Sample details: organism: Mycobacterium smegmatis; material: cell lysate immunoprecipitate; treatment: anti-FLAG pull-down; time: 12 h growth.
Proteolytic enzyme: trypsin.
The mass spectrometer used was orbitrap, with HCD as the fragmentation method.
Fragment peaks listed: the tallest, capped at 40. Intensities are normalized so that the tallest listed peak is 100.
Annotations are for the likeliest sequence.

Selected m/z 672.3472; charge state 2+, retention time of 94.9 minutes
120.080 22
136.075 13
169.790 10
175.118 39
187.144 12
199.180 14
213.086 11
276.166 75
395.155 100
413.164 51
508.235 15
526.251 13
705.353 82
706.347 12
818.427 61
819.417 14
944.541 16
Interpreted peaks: 175.118 is y1 +R | 276.166 is y2 +T | 705.353 is y7 | 818.427 is y8 +L | 413.164 is b4 | 526.251 is b5 +L | 395.155 is b4-H2O | 508.235 is b5-H2O
Match: (pyro)-QAETLLGSLGDTR, 90%
PTMs: cyclisation to pyroglutamate on the N-terminus
Bond coverage: 5 of 12
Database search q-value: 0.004